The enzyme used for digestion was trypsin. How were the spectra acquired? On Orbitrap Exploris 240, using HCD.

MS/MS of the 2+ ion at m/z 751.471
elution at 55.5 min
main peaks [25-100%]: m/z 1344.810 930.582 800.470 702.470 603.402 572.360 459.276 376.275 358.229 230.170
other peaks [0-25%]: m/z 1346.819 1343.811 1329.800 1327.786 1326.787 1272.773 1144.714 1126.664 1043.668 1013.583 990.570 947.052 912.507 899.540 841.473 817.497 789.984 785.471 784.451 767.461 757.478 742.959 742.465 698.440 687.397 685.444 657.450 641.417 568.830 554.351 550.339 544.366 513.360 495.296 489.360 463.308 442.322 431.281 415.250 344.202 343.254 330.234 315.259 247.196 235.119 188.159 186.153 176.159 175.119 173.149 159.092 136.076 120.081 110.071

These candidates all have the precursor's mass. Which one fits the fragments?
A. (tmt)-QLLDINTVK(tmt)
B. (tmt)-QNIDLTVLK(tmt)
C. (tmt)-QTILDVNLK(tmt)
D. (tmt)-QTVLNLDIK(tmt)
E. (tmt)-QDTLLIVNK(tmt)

C fits best.

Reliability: confident
Ion assignments:
| m/z | ion |
|---|---|
| 376.275 | y1 |
| 489.360 | y2 |
| 603.402 | y3 |
| 702.470 | y4 |
| 817.497 | y5 |
| 930.582 | y6 |
| 1043.668 | y7 |
| 1144.714 | y8 |
| 358.229 | b1 |
| 459.276 | b2 |
| 572.360 | b3 |
| 685.444 | b4 |
| 800.470 | b5 |
| 899.540 | b6 |
| 1013.583 | b7 |
| 1126.664 | b8 |
| 554.351 | b3-H2O |
| 330.234 | a1 |
| 431.281 | a2 |
| 544.366 | a3 |
| 657.450 | a4 |
| 742.465 | prec-H2O++ |
| 742.959 | prec-NH3++ |
| 230.170 | intact tag |